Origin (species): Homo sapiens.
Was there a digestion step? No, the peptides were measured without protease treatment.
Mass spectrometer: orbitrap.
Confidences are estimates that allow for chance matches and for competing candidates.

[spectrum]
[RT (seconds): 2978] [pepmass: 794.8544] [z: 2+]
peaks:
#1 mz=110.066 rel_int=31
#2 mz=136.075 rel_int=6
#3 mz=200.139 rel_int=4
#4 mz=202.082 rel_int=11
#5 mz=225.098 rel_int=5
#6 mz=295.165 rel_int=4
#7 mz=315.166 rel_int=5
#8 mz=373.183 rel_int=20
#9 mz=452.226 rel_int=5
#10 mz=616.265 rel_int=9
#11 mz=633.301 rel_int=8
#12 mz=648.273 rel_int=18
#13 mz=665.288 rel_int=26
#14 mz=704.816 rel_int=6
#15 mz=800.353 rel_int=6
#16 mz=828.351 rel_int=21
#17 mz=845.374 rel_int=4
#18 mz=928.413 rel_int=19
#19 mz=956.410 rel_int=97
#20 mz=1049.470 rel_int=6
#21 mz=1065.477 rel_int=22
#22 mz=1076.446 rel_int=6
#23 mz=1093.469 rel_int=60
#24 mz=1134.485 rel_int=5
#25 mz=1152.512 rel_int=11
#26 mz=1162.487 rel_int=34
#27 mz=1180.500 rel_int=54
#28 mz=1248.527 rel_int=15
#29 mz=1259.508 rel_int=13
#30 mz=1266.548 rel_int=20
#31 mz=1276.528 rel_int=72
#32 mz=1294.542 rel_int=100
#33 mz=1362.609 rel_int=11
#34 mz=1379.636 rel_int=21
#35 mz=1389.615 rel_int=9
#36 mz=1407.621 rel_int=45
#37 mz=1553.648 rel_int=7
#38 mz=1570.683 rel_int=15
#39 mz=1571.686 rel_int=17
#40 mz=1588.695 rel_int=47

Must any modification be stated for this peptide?
No.

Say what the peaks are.
295.165 is y2, 633.301 is y5, 373.183 is b3, 665.288 is b5, 828.351 is b6, 956.410 is b7, 1093.469 is b8, 1180.500 is b9, 1294.542 is b10, 1407.621 is b11, 616.265 is y5-NH3, 1076.446 is b8-NH3, 1162.487 is b9-H2O, 1276.528 is b10-H2O, 1389.615 is b11-H2O, 800.353 is a6, 928.413 is a7, 1065.477 is a8, 1152.512 is a9, 1266.548 is a10, 1379.636 is a11, 1588.695 is prec, 202.082 is int. SN, 225.098 is int. HS, 315.166 is int. SNL, 452.226 is int. HSNL, 136.075 is Imm-Y

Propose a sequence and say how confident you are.
RTDYEYQHSNLY (very high)

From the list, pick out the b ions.
b3, b5, b6, b7, b8, b9, b10 and b11.

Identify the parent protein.
Multivesicular body subunit 12B (MVB12B, Q9H7P6), residues 238 to 249.

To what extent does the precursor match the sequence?
From the calculated m/z, 794.8550, an error of -0.7 ppm follows.

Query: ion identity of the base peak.
Identity of m/z 1294.542: b10 - the first 10 residues (RTDYEYQHSN), charge 1+.